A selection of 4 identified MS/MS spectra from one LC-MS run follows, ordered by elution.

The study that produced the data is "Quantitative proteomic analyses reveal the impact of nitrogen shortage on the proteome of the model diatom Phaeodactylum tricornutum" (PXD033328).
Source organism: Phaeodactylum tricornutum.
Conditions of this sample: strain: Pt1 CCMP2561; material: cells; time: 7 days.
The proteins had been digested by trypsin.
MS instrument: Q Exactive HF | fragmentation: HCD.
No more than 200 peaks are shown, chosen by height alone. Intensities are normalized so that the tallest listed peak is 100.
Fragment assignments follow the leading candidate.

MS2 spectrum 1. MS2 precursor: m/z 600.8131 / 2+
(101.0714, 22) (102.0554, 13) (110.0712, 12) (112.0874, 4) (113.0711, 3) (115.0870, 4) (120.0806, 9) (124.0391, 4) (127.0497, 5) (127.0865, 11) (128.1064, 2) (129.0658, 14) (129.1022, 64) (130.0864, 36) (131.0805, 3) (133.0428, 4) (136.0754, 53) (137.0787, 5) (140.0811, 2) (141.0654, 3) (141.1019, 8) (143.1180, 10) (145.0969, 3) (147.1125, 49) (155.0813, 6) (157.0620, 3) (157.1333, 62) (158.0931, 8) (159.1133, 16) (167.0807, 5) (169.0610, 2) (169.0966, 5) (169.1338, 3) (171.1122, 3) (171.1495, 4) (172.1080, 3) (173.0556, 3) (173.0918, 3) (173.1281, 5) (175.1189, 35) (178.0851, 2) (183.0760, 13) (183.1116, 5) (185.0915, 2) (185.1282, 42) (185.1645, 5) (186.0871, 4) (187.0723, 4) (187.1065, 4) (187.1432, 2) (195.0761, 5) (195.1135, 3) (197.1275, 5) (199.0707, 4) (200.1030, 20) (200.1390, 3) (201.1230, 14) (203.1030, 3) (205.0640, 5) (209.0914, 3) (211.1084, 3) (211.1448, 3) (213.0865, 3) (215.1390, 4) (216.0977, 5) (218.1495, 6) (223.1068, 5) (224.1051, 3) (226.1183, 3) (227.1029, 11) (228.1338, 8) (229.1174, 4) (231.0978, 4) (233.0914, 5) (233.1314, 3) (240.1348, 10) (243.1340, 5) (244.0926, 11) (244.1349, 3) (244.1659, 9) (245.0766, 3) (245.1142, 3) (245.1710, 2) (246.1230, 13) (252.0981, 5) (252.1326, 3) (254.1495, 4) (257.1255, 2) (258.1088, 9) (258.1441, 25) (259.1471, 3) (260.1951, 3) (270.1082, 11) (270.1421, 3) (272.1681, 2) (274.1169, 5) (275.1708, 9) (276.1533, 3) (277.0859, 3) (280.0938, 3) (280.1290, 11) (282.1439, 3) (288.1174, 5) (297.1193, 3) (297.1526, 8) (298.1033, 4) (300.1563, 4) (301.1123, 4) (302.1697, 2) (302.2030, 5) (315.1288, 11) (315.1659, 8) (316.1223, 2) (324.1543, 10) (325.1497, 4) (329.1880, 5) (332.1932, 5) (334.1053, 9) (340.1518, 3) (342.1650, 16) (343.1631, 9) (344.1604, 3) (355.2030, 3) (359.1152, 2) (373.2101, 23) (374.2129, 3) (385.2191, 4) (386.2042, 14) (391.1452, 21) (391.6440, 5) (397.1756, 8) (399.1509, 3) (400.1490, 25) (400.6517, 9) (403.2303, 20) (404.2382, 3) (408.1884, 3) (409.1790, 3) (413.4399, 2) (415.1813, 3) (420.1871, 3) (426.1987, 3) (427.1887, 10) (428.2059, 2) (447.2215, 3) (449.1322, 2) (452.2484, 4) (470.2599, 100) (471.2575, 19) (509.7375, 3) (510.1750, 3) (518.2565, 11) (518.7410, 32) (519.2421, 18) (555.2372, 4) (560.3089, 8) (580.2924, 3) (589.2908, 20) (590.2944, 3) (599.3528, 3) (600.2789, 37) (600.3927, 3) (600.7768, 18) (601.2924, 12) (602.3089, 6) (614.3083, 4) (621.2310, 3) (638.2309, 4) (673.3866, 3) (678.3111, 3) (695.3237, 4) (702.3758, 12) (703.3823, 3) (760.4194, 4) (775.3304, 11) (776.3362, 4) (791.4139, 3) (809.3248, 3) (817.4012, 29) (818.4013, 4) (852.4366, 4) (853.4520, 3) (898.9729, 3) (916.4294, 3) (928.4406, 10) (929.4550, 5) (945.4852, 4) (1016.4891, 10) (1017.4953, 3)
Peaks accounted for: 101.0714 -> immonium Q, 129.1022 -> y1-H2O, 130.0864 -> y1-NH3, 147.1125 -> y1, 157.1333 -> a2, 185.1282 -> b2, 200.1390 -> y2-H2O, 201.1230 -> y2-NH3, 218.1495 -> y2, 257.1255 -> internal-QGA, 258.1441 -> y3-NH3, 259.1471 -> y3-NH3 M+1, 275.1708 -> y3, 300.1563 -> internal-DLA, 301.1123 -> internal-DQG, 315.1288 -> internal-AQD, 385.2191 -> y4-H2O, 386.2042 -> y4-NH3, 403.2303 -> y4, 415.1813 -> internal-DLAD, 518.2565 -> y5, 589.2908 -> y6, 590.2944 -> y6 M+1, 702.3758 -> y7, 703.3823 -> y7 M+1, 817.4012 -> y8, 818.4013 -> y8 M+1, 928.4406 -> y9-NH3, 1016.4891 -> y10, 1017.4953 -> y10 M+1
Putative peptide: ALAQDLADQGAK
Reliability: secure
Modified residues: none; Elemental formula: C50H85N15O19; Backbone bonds with an ion: 9 of 11; Precursor neutral mass: 1199.612 Da

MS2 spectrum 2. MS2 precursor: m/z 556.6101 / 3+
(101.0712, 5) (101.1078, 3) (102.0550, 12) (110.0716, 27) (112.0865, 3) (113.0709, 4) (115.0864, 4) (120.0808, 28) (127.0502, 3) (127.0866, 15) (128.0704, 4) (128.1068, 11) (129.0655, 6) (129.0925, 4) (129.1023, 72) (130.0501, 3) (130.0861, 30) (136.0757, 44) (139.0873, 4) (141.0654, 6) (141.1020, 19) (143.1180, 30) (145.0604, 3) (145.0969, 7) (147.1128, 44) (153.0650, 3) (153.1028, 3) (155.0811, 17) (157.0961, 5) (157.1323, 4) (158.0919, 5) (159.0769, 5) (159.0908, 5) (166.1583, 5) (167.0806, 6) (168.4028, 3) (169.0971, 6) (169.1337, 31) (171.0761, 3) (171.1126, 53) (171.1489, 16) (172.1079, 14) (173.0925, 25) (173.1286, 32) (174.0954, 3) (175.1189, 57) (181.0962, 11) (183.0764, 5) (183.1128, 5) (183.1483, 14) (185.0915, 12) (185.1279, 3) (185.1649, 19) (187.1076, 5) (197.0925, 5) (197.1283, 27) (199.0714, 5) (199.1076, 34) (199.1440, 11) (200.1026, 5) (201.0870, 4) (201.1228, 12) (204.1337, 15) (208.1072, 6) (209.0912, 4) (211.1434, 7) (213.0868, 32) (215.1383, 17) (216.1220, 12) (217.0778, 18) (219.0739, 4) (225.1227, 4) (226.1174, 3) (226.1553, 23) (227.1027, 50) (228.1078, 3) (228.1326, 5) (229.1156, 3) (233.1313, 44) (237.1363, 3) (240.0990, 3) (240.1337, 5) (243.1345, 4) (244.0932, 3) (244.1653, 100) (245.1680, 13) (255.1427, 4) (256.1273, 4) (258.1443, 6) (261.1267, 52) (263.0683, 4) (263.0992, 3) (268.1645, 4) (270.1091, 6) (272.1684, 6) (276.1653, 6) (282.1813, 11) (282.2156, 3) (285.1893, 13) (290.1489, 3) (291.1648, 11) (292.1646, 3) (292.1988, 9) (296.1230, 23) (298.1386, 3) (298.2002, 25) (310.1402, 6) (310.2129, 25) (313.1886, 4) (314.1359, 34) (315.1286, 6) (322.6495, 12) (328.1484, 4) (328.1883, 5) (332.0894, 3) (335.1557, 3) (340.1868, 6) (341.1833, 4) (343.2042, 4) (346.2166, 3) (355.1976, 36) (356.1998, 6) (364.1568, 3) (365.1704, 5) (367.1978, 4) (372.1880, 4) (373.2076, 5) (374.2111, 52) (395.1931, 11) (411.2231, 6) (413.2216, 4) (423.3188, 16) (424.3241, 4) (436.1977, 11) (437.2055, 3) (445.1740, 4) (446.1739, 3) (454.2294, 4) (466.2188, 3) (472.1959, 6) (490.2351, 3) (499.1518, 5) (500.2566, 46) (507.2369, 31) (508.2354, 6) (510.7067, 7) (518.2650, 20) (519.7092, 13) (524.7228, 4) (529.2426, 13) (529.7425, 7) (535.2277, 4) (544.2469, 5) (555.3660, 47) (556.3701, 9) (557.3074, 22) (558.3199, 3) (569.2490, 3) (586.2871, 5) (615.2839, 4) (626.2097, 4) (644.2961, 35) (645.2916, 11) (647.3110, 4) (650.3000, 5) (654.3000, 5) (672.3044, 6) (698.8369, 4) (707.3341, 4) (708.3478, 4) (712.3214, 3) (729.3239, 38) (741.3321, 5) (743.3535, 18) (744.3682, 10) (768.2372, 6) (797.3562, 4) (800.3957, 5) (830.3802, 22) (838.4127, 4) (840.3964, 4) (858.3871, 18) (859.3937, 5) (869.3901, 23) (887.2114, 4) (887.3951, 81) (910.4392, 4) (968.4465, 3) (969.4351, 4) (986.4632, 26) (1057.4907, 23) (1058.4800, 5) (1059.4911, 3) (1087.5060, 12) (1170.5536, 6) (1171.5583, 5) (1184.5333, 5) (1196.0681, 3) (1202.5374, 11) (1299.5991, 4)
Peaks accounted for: 101.0712 -> immonium Q, 102.0550 -> immonium E, 110.0716 -> immonium H, 112.0865 -> immonium R-NH3, 143.1180 -> a2, 153.1028 -> b2-H2O, 158.0919 -> y1-NH3, 171.1126 -> b2, 175.1189 -> y1, 244.1653 -> a3, 245.1680 -> a3 M+1, 310.1402 -> internal-TPE-H2O, 313.1886 -> internal-IAQ, 314.1359 -> y5-NH3²⁺, 315.1286 -> internal-AQD, 322.6495 -> y5²⁺, 328.1484 -> internal-TPE, 335.1557 -> y2, 340.1868 -> internal-PEI, 372.1880 -> y6²⁺, 411.2231 -> internal-PEIA, 436.1977 -> y3, 437.2055 -> y3 M+1, 507.2369 -> y4, 508.2354 -> y4 M+1, 529.2426 -> y9²⁺, 529.7425 -> y9²⁺ M+1, 644.2961 -> y5, 650.3000 -> y11²⁺, 698.8369 -> y12²⁺, 743.3535 -> y6, 858.3871 -> y7, 859.3937 -> y7 M+1, 968.4465 -> y8-H2O, 969.4351 -> y8-NH3, 986.4632 -> y8, 1057.4907 -> y9, 1170.5536 -> y10, 1171.5583 -> y10 M+1, 1299.5991 -> y11
Putative peptide: VATPEIAQDVHATC(+57.02)R
Reliability: secure
Modified residues: carbamidomethylation on C14; Elemental formula: C69H114N22O24S; Backbone bonds with an ion: 13 of 14; Precursor neutral mass: 1666.808 Da

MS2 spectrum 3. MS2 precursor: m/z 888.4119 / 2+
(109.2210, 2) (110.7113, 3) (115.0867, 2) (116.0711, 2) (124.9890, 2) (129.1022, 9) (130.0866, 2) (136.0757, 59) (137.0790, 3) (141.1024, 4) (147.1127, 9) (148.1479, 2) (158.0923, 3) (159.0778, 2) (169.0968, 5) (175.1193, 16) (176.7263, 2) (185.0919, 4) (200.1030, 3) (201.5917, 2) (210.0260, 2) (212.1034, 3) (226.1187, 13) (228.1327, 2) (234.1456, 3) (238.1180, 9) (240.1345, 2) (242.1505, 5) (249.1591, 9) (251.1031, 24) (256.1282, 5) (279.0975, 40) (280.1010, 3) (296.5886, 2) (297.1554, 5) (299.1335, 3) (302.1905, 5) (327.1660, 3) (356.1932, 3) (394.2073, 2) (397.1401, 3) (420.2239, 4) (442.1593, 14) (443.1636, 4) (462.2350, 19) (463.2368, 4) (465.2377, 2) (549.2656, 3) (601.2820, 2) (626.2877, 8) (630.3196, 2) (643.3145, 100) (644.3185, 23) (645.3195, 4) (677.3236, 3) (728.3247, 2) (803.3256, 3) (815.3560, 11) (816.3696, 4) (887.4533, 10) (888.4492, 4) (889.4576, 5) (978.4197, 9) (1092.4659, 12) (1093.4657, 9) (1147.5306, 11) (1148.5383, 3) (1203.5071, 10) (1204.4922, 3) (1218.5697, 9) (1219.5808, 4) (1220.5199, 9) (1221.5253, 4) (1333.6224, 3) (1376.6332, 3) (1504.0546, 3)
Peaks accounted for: 129.1022 -> y1-H2O, 130.0866 -> y1-NH3, 147.1127 -> y1, 234.1456 -> y2, 420.2239 -> y3, 549.2656 -> y4, 601.2820 -> y11-NH3²⁺, 677.3236 -> y5, 1147.5306 -> y10, 1148.5383 -> y10 M+1, 1218.5697 -> y11, 1219.5808 -> y11 M+1, 1376.6332 -> y13
Putative peptide: GSSPASAADGNLAQEWSK
Reliability: probable
Modified residues: none; Elemental formula: C74H114N22O29; Backbone bonds with an ion: 8 of 17; Precursor neutral mass: 1774.809 Da
Probably co-isolated: DYYIQNYGDPNAGER, charge 2, m/z 887.89; its peaks: 175.1193 -> y1, 279.0975 -> b2, 442.1593 -> b3, 643.3145 -> y6, 978.4197 -> y9, 1092.4659 -> y10, 1220.5199 -> y11

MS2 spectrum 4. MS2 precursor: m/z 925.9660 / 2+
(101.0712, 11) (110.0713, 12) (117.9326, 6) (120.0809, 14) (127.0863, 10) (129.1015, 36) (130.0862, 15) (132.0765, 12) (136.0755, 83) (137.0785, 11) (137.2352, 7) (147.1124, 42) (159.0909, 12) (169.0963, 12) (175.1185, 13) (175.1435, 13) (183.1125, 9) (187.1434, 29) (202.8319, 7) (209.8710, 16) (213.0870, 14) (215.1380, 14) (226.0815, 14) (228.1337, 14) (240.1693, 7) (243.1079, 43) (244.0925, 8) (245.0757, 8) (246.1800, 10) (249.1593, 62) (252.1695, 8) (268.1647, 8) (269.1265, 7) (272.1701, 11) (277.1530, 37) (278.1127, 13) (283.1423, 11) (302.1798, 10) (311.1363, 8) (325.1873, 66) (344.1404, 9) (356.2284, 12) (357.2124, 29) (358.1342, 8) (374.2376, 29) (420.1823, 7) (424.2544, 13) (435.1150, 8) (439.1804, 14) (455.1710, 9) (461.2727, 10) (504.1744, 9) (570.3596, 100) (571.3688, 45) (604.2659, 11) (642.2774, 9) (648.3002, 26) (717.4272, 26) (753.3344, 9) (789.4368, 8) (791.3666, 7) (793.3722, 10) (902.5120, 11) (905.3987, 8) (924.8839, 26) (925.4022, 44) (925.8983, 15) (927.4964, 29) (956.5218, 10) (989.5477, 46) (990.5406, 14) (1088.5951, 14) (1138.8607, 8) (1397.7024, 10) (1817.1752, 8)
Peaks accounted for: 101.0712 -> immonium Q, 120.0809 -> immonium F, 129.1015 -> y1-H2O, 130.0862 -> y1-NH3, 136.0755 -> immonium Y, 137.0785 -> immonium Y M+1, 147.1124 -> y1, 228.1337 -> internal-VQ, 243.1079 -> internal-NQ, 244.0925 -> internal-QD, 245.0757 -> internal-DE, 246.1800 -> y2, 249.1593 -> a2, 277.1530 -> b2, 278.1127 -> internal-YN, 325.1873 -> internal-PVQ, 356.2284 -> y3-H2O, 357.2124 -> y3-NH3, 358.1342 -> internal-NQD, 374.2376 -> y3, 424.2544 -> internal-PVQV, 570.3596 -> y5, 717.4272 -> y6, 902.5120 -> y8, 989.5477 -> y9, 1088.5951 -> y10
Putative peptide: IYNQDEVSANFPVQVK
Reliability: secure
Modified residues: none; Elemental formula: C83H127N21O27; Backbone bonds with an ion: 9 of 15; Precursor neutral mass: 1849.917 Da